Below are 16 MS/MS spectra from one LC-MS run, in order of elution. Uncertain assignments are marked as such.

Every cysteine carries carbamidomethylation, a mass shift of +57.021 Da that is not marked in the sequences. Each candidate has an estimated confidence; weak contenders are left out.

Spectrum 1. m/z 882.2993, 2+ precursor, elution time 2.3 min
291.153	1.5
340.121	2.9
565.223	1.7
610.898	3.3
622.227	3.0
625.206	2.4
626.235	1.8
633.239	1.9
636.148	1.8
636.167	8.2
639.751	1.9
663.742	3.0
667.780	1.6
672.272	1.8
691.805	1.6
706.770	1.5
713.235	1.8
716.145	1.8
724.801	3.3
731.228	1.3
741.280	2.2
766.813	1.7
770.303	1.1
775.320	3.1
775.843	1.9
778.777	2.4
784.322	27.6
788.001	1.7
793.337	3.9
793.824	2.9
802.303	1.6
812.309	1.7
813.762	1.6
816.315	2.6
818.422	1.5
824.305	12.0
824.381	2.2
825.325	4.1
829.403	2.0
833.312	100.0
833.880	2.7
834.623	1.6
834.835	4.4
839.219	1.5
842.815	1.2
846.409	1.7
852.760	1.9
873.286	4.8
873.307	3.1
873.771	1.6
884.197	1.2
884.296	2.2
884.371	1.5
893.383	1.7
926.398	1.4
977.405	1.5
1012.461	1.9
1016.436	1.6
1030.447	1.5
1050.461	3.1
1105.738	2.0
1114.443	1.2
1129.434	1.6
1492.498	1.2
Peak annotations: 340.121 [b3], 622.227 [y9(2+)], 636.167 [b5], 663.742 [y10-H3PO4(2+)], 813.762 [y12(2+)], 829.403 [y6-NH3], 833.312 [p-H3PO4(2+)], 846.409 [y6], 873.307 [p-H2O(2+)], 873.771 [p-NH3(2+)], 1030.447 [y8-H3PO4]
Candidates:
- HSDT[Phospho]DS[Phospho]DRREDDR - 80%
- HS[Phospho]DTDS[Phospho]DRREDDR - 5%
The doubt is over which residue is modified.
Protein match: Translocation protein SEC62 (SEC62, Q99442)
Residues: 340-352

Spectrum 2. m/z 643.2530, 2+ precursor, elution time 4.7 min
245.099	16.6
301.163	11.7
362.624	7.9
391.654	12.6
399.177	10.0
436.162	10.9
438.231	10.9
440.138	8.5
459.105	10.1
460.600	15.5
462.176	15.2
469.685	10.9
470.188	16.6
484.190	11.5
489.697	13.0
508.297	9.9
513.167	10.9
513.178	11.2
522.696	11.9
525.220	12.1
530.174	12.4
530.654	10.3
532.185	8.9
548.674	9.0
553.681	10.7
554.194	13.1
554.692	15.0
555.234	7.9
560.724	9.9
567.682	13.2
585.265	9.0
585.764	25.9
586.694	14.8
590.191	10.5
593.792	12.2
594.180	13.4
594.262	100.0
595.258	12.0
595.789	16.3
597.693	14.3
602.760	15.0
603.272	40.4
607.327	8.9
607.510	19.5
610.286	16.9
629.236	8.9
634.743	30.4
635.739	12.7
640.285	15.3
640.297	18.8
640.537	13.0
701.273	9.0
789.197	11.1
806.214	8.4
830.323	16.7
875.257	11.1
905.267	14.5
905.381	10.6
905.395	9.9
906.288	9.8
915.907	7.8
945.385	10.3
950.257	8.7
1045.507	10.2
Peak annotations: 301.163 [b3], 513.167 [b10-NH3(2+)], 594.262 [p-H3PO4(2+)], 634.743 [p-NH3(2+)], 701.273 [b7-H3PO4], 830.323 [b8-H3PO4]
Candidates:
- RGSSS[Phospho]DEEGGPK - 35%
- RGS[Phospho]SSDEEGGPK - 30%
- RGSS[Phospho]SDEEGGPK - 25%
The doubt is over which residue is modified.
Protein match: A-kinase anchor protein 12 (AKAP12, Q02952)
Residues: 694-705

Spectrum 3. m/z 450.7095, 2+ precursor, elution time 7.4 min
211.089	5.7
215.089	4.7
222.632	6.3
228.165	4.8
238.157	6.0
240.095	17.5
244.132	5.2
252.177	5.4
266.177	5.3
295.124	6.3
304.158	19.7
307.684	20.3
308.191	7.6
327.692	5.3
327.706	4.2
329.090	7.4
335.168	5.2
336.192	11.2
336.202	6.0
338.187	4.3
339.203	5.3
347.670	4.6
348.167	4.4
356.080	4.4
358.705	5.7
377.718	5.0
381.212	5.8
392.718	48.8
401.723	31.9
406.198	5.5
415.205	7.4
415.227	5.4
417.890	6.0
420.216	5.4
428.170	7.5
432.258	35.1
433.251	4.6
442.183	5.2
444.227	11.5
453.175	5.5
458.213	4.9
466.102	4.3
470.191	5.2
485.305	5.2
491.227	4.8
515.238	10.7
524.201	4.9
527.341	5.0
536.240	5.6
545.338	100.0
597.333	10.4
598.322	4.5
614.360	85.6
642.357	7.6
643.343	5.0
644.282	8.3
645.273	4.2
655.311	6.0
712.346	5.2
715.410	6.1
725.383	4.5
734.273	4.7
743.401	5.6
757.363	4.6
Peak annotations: 304.158 [y2], 307.684 [y5-H3PO4(2+)], 347.670 [y5-H2O(2+)], 356.080 [b3], 401.723 [p-H3PO4(2+)], 415.227 [y3-NH3], 432.258 [y3], 545.338 [y4], 614.360 [y5-H3PO4], 712.346 [y5], 715.410 [y6-H3PO4]
Candidates:
- STS[Phospho]LKER - 98%
Matched intensity: 46%
Protein match: Phosphofurin acidic cluster sorting protein 2 (PACS2, Q86VP3)
Residues: 435-441

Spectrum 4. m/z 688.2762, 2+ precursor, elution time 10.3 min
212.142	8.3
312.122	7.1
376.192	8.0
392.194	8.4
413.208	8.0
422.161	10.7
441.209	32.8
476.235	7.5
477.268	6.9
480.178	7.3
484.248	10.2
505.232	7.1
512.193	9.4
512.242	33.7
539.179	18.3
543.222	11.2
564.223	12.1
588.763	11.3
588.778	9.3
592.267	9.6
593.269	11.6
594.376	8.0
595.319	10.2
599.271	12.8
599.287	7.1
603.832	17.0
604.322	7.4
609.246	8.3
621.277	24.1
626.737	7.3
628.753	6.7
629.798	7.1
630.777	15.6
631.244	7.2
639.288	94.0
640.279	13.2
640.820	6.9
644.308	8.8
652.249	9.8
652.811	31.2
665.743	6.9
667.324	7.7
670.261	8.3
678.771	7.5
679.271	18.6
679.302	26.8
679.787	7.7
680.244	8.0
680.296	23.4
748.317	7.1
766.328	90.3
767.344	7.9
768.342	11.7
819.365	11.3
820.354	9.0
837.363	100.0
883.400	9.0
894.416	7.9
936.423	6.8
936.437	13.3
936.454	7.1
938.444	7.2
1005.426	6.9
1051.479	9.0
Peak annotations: 376.192 [y3], 441.209 [b6-H3PO4], 505.232 [y4], 512.242 [b7-H3PO4], 539.179 [b6], 588.763 [y13-H3PO4(2+)], 592.267 [y5], 599.271 [b8-H3PO4], 609.246 [y12(2+)], 628.753 [y13-H2O(2+)], 639.288 [p-H3PO4(2+)], 679.271 [p-H2O(2+)], 679.302 [y6], 748.317 [y7-H2O], 766.328 [y7], 819.365 [y8-H2O], 820.354 [y8-NH3], 837.363 [y8], 936.437 [y9]
Candidates:
- TGS[Phospho]GGVASSSESNR - 90%
- T[Phospho]GSGGVASSSESNR - 10%
The doubt is over which residue is modified.
Matched intensity: 53%
Protein match: Splicing factor 3A subunit 2 (SF3A2, Q15428)
Residues: 11-24

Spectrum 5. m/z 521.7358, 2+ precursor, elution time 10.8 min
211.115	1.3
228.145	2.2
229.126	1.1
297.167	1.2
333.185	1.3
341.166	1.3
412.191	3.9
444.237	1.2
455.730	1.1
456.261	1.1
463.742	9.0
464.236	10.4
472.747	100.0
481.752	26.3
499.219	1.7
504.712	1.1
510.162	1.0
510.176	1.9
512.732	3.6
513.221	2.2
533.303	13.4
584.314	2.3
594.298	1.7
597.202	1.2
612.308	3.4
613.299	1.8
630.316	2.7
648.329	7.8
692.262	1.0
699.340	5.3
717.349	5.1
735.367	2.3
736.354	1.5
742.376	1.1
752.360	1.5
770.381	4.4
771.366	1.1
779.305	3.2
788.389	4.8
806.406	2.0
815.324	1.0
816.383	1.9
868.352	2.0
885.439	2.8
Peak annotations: 211.115 [b2-NH3], 228.145 [b2], 229.126 [y2-NH3], 297.167 [b3-H3PO4], 333.185 [y3], 412.191 [b4-H3PO4], 472.747 [p-H3PO4(2+)], 499.219 [b5-H3PO4], 512.732 [p-H2O(2+)], 513.221 [p-NH3(2+)], 533.303 [y5], 597.202 [b5], 612.308 [b6-H3PO4], 630.316 [y6-H2O], 648.329 [y6], 699.340 [b7-H3PO4], 717.349 [y7-H3PO4], 770.381 [b8-H3PO4], 779.305 [b7-H2O], 788.389 [y8-H3PO4], 815.324 [y7], 868.352 [b8]
Candidates:
- RAS[Phospho]DSLSAR - 90%
Matched intensity: 70%

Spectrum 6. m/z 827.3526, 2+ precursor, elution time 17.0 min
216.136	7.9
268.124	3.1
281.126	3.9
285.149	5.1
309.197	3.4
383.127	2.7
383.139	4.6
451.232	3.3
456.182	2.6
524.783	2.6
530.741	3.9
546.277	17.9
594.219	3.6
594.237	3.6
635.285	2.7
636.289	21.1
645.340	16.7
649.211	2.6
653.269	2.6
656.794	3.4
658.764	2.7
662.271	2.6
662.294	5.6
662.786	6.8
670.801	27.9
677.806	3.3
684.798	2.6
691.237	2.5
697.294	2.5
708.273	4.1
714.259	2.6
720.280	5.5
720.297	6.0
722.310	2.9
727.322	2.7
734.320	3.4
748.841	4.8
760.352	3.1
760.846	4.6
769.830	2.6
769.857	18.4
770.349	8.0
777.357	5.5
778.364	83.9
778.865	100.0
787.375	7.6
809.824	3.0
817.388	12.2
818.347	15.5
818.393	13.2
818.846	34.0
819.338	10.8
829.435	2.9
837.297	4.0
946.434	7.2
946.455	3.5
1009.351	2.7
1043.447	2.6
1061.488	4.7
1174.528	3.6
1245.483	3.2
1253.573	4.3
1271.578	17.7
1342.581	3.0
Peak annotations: 216.136 [b2], 383.127 [b3], 530.741 [y9(2+)], 546.277 [y4], 594.237 [b5], 636.289 [y11(2+)], 645.340 [y5], 670.801 [y12-H3PO4(2+)], 691.237 [b6-NH3], 708.273 [b6], 778.364 [p-H3PO4(2+)], 778.865 [p-H3PO4(2+)+i], 817.388 [y7], 818.347 [p-H2O(2+)], 818.846 [p-NH3(2+)], 837.297 [b7], 946.434 [y8], 1009.351 [b9], 1043.447 [y9-NH3], 1174.528 [y10], 1245.483 [b11], 1253.573 [y11-H2O], 1271.578 [y11]
Candidates:
- SKS[Phospho]PNNEGDVHFSR - 99%
Matched intensity: 68%
Protein match: Zinc finger and BTB domain-containing protein 38 (ZBTB38, Q8NAP3)
Residues: 307-320

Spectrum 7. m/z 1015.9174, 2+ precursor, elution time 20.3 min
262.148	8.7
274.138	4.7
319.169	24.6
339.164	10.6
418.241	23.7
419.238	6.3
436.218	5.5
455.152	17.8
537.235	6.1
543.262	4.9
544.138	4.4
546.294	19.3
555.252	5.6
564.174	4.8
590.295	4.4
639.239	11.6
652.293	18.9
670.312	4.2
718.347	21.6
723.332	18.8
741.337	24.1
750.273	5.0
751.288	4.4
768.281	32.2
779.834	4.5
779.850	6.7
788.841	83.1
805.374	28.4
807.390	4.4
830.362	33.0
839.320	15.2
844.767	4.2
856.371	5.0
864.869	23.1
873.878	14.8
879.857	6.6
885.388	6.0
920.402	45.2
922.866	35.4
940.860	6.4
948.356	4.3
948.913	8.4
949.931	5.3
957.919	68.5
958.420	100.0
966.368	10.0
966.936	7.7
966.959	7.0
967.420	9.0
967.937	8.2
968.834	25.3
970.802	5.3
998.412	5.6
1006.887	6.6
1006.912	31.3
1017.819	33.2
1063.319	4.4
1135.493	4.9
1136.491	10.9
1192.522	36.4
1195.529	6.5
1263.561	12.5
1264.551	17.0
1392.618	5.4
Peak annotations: 262.148 [y2], 274.138 [b3], 319.169 [y3], 418.241 [y4], 455.152 [b4], 546.294 [y6], 639.239 [b6], 670.312 [b7-H3PO4], 718.347 [y8], 741.337 [b8-H3PO4], 750.273 [b7-H2O], 768.281 [b7], 779.834 [y17-H2O(2+)], 788.841 [y17(2+)], 805.374 [y9], 830.362 [y18-H3PO4(2+)], 839.320 [b8], 873.878 [y19-H3PO4(2+)], 885.388 [b10-H3PO4], 920.402 [y10], 922.866 [y19(2+)], 966.936 [p-H3PO4(2+)], 1006.912 [p-H2O(2+)], 1135.493 [y12], 1192.522 [y13], 1263.561 [y14], 1392.618 [y15]
Candidates:
- SVST[Phospho]PSEAGSQDSGDGAVGSR - 98%
Matched intensity: 54%
Protein match: Cytoplasmic dynein 1 intermediate chain 2 (DYNC1I2, Q13409)
Residues: 92-112

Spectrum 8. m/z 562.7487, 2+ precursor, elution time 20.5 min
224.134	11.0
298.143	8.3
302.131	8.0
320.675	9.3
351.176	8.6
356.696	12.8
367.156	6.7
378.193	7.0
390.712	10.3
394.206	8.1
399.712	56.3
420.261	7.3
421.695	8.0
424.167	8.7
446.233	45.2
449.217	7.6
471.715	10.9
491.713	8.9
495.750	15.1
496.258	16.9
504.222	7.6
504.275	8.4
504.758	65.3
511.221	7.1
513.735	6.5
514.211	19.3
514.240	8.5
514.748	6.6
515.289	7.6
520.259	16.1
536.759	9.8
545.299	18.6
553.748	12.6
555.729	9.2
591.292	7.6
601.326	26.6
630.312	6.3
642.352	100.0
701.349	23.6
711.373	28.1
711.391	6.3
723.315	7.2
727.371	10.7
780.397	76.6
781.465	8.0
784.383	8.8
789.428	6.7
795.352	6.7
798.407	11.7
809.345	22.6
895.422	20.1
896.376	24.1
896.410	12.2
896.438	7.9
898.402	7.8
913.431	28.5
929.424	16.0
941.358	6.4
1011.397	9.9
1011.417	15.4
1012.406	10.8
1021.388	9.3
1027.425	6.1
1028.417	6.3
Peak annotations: 298.143 [b3-H2O], 399.712 [y8-H3PO4(2+)], 446.233 [y4], 545.299 [y5], 553.748 [p-H2O(2+)], 642.352 [y6], 711.373 [y7-H3PO4], 798.407 [y8-H3PO4], 809.345 [y7], 896.376 [y8], 913.431 [y9-H3PO4], 1011.417 [y9]
Candidates:
- LDSS[Phospho]PVSSPR - 98%
Matched intensity: 37%
Protein match: Zinc finger C3H1 domain-containing protein (ZFC3H1, O60293)
Residues: 946-955

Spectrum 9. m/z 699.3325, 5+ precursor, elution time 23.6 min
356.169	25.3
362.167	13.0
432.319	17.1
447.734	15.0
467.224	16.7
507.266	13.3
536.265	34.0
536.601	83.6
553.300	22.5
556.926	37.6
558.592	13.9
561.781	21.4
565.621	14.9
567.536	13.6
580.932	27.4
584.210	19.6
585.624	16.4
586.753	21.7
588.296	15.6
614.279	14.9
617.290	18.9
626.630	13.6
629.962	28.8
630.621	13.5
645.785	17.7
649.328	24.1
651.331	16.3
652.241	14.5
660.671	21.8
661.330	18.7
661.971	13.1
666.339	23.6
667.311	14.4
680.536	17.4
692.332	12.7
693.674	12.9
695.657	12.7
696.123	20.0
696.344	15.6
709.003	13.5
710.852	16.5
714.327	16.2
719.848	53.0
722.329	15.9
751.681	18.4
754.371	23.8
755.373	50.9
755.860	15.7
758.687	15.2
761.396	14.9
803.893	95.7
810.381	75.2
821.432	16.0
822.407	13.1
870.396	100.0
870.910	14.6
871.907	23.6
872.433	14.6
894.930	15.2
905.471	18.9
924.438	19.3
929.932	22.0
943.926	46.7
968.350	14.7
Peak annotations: 536.265 [y16(3+)], 556.926 [b16(3+)], 561.781 [y11(2+)], 661.971 [b19(3+)], 710.852 [y14-H2O(2+)], 719.848 [y14(2+)], 722.329 [b5], 755.373 [y15(2+)], 803.893 [y16(2+)], 810.381 [y8], 870.396 [b17(2+)], 924.438 [y29(3+)], 943.926 [b18(2+)]
Candidates:
- RRS[Phospho]LEPAENVHGAGGGAFPASQTPSKPASADGHR - 90%
Matched intensity: 38%
Protein match: Proto-oncogene tyrosine-protein kinase Src (SRC, P12931)
Residues: 15-48

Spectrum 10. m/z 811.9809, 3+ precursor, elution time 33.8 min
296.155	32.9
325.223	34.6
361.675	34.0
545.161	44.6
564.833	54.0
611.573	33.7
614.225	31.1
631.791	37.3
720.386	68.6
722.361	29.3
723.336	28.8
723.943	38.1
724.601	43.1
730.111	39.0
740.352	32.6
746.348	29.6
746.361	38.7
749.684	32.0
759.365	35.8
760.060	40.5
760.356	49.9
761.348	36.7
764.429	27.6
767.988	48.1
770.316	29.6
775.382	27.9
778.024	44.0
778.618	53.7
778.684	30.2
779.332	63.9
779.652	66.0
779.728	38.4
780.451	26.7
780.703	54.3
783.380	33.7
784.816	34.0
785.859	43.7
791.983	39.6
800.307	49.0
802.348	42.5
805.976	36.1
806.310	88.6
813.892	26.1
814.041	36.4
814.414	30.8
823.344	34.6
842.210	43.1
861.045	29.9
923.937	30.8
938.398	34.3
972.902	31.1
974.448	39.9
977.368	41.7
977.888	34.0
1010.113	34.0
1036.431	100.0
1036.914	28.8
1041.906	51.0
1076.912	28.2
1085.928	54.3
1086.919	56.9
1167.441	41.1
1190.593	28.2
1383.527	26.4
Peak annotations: 361.675 [y5(2+)], 722.361 [y5], 779.332 [p-H3PO4(3+)], 805.976 [p-H2O(3+)], 806.310 [p-NH3(3+)], 977.368 [y15(2+)], 1036.431 [y17-H3PO4(2+)], 1041.906 [y16(2+)], 1076.912 [y17-NH3(2+)]
Candidates:
- TYSECEDGTYS[Phospho]PEISWHHR - 45%
- TYSECEDGTY[Phospho]SPEISWHHR - 5%
The doubt is over which residue is modified.

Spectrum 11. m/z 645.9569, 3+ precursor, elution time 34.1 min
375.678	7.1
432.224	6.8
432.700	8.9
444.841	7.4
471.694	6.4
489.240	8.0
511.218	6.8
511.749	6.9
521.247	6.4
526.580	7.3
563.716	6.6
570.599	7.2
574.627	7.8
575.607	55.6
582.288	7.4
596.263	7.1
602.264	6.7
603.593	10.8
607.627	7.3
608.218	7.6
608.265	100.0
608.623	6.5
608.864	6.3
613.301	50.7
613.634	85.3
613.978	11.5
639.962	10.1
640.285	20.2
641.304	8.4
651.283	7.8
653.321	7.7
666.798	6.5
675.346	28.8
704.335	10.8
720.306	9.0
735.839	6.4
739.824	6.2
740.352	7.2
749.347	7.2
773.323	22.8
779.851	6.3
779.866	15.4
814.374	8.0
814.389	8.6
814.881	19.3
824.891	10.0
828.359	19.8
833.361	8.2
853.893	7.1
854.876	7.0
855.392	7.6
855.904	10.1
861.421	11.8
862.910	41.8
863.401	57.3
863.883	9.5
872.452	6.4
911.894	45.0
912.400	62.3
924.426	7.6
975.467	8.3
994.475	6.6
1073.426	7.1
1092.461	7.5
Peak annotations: 432.224 [b8(2+)], 471.694 [y7-NH3(2+)], 489.240 [b9(2+)], 521.247 [PASQH internal], 582.288 [b10(2+)], 608.265 [y15(3+)], 613.301 [p-H3PO4(3+)], 613.634 [p-H3PO4(3+)+i], 639.962 [p-H2O(3+)], 640.285 [p-NH3(3+)], 675.346 [y6-H3PO4], 720.306 [y11(2+)], 773.323 [y6], 814.389 [y14-H3PO4(2+)], 854.876 [y14-NH3(2+)], 861.421 [y7-H3PO4], 862.910 [y15-H3PO4(2+)], 911.894 [y15(2+)], 912.400 [y15(2+)+i], 975.467 [y8-H3PO4], 1073.426 [y8]
Candidates:
- IPASQHTQNWS[Phospho]ATWTK - 50%
- IPASQHTQNWSAT[Phospho]WTK - 30%
- IPASQHTQNWSATWT[Phospho]K - 5%
The doubt is over which residue is modified.
Protein match: Vinexin (SORBS3, O60504)
Residues: 94-109

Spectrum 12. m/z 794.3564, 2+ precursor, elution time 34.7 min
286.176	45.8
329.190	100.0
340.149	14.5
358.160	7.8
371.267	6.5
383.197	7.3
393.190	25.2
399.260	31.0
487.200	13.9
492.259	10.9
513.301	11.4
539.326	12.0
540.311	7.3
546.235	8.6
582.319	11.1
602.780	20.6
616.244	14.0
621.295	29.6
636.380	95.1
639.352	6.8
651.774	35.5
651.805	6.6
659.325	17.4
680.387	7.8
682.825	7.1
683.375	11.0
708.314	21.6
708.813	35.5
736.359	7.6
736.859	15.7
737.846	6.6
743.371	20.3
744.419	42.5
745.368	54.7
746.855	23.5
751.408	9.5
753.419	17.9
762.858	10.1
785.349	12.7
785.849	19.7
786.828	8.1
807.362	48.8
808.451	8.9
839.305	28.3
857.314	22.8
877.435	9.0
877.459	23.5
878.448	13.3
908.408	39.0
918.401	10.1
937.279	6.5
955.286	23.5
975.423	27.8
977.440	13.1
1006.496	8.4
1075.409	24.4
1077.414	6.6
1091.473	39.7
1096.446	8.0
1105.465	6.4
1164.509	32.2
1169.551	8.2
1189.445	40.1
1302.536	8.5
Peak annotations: 286.176 [b3], 329.190 [y3-CH4SO], 340.149 [EEV-H2O internal], 358.160 [EEV internal], 371.267 [a4], 393.190 [y3], 399.260 [b4], 492.259 [y4], 513.301 [b5], 546.235 [y10-H3PO4(2+)], 582.319 [b6-H3PO4], 602.780 [y11-H3PO4(2+)], 621.295 [y5], 651.774 [y11(2+)], 659.325 [y12-H3PO4(2+)], 683.375 [b7-H3PO4], 708.314 [y12(2+)], 708.813 [y12(2+)+i], 743.371 [y7-CH4SO], 745.368 [p-H3PO4(2+)], 785.349 [p-H2O(2+)], 785.849 [p-NH3(2+)], 807.362 [y7], 908.408 [y8], 977.440 [y9-H3PO4], 1075.409 [y9], 1091.473 [y10-H3PO4], 1096.446 [b10], 1189.445 [y10], 1302.536 [y11]
Candidates:
- TALINS[Phospho]TGEEVAM[Oxidation]R - 99%
Matched intensity: 58%
Protein match: Prelamin-A/C (LMNA, P02545)
Residues: 528-541

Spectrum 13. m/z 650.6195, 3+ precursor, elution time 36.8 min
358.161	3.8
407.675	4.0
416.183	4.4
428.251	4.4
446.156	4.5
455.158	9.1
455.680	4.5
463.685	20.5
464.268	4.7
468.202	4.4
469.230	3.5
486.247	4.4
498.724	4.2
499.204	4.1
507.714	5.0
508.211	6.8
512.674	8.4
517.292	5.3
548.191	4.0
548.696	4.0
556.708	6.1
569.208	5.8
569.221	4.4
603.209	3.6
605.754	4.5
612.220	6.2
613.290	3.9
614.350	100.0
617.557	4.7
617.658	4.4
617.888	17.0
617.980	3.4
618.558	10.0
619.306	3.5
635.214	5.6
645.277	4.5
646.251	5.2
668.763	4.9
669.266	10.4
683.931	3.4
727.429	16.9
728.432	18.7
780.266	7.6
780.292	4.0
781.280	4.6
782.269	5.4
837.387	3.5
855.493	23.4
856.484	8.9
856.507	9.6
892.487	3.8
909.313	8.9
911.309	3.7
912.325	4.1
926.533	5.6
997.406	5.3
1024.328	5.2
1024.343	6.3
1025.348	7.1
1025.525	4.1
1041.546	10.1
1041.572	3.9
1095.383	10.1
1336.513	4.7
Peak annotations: 358.161 [IED internal], 428.251 [y7(2+)], 446.156 [b7-H2O(2+)], 455.158 [b7(2+)], 463.685 [b8-H3PO4(2+)], 499.204 [b9-H3PO4(2+)], 512.674 [b8(2+)], 517.292 [y4], 548.191 [b9(2+)], 548.696 [b9(2+)+i], 569.208 [b5-H3PO4], 603.209 [b10-H2O(2+)], 612.220 [b10(2+)], 614.350 [y5], 617.980 [p-H3PO4(3+)], 668.763 [b11(2+)], 727.429 [y6], 780.266 [b6], 855.493 [y7], 909.313 [b7], 926.533 [y8], 997.406 [b9-H3PO4], 1024.343 [b8], 1025.348 [b8+i], 1041.546 [y9], 1095.383 [b9], 1336.513 [b11]
Candidates:
- HSQS[Phospho]M[Oxidation]IEDAQLPLEQK - 55%
- HS[Phospho]QSM[Oxidation]IEDAQLPLEQK - 45%
The doubt is over which residue is modified.
Protein match: Ras GTPase-activating-like protein IQGAP2 (IQGAP2, Q13576)
Residues: 1355-1370

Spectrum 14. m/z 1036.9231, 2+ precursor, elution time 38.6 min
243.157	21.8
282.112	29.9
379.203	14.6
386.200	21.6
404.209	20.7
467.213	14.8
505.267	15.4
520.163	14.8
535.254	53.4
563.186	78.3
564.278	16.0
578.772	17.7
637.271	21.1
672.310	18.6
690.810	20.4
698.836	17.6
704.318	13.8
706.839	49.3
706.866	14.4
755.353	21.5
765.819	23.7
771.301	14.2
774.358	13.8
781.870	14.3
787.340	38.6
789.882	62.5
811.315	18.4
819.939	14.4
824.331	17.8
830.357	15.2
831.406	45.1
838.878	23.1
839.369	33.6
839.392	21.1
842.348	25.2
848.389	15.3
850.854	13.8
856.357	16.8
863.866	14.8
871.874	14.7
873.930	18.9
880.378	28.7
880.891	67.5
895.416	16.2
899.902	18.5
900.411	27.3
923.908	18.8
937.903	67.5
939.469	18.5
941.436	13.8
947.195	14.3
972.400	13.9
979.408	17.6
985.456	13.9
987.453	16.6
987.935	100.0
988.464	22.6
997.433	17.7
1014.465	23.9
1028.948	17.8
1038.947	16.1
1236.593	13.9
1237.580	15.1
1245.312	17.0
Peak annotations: 386.200 [y3-H2O], 404.209 [y3], 535.254 [y4], 563.186 [b5-H3PO4], 564.278 [y9(2+)], 672.310 [y5], 706.839 [y12(2+)], 787.340 [y6], 789.882 [y14-H3PO4(2+)], 830.357 [y14-NH3(2+)], 838.878 [y14(2+)], 850.854 [b15-H3PO4(2+)], 880.378 [y15-H2O(2+)], 880.891 [y15-NH3(2+)], 900.411 [y7], 987.935 [p-H3PO4(2+)], 997.433 [y8-NH3], 1014.465 [y8]
Candidates:
- S[Phospho]QTPS[Phospho]PSTLNIDHMEQK - 70%
- SQT[Phospho]PS[Phospho]PSTLNIDHMEQK - 25%
The doubt is over which residue is modified.
Protein match: Ral GTPase-activating protein subunit alpha-1 (RALGAPA1, Q6GYQ0)
Residues: 1000-1016

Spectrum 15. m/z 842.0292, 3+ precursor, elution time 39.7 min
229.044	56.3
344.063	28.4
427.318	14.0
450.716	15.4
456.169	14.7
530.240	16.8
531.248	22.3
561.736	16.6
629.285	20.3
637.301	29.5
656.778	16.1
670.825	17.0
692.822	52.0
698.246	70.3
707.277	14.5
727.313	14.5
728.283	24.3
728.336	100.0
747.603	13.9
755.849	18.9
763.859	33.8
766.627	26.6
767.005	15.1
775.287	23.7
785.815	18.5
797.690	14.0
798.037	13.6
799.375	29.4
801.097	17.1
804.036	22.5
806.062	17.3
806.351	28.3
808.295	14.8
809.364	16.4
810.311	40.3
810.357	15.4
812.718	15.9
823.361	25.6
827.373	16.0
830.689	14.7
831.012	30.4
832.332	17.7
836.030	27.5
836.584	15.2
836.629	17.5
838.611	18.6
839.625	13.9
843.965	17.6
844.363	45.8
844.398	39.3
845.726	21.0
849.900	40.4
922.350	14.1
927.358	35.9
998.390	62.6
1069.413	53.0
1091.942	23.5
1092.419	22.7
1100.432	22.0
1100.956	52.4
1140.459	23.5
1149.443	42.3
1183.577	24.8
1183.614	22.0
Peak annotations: 531.248 [y5], 561.736 [y11-H2O(2+)], 698.246 [y6], 728.336 [y7-H3PO4], 808.295 [y7-H2O], 809.364 [p-H3PO4(3+)], 836.030 [p-H2O(3+)], 927.358 [y8], 998.390 [y9], 1069.413 [y10], 1140.459 [y11]
Candidates:
- LGLGLDDESNNQQAAATQS[Phospho]PGDSR - 90%
Matched intensity: 26%
Protein match: Histone acetyltransferase p300 (EP300, Q09472)
Residues: 1708-1731

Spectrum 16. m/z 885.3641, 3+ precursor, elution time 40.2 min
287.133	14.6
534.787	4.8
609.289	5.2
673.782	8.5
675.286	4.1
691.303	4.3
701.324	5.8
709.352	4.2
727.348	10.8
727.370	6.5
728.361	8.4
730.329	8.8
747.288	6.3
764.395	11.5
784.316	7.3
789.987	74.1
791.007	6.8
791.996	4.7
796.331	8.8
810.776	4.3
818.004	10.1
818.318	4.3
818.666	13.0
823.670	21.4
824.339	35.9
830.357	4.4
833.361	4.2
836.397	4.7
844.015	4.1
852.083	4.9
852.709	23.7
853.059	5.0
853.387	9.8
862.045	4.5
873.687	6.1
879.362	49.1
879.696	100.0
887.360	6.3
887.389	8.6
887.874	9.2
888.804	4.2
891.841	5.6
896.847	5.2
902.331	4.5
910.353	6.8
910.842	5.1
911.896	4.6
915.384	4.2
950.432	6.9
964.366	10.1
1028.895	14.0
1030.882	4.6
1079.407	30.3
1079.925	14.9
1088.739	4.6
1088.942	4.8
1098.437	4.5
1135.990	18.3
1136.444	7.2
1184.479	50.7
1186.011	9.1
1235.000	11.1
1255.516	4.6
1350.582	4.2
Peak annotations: 287.133 [b3], 609.289 [y5], 673.782 [y12(2+)], 709.352 [b7-H2O], 727.370 [b7], 730.329 [y13(2+)], 789.987 [y21(3+)], 823.670 [y22(3+)], 852.709 [p-H3PO4(3+)], 879.362 [p-H2O(3+)], 879.696 [p-NH3(3+)], 910.353 [b17(2+)], 915.384 [y17-H3PO4(2+)], 950.432 [y8], 964.366 [y17(2+)], 1028.895 [y18(2+)], 1079.407 [y19(2+)], 1184.479 [y21(2+)], 1186.011 [y22-H3PO4(2+)], 1235.000 [y22(2+)]
Candidates:
- GQTPLTEGS[Phospho]EDLDGHSDPEESFAR - 75%
- GQTPLTEGSEDLDGHS[Phospho]DPEESFAR - 15%
The doubt is over which residue is modified.
Protein match: Reticulophagy regulator 3 (RETREG3, Q86VR2)
Residues: 305-328

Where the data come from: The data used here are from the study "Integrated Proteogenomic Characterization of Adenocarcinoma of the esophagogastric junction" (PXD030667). This sample is of Homo sapiens origin. The protease here was trypsin. The measurements were made on autoflex.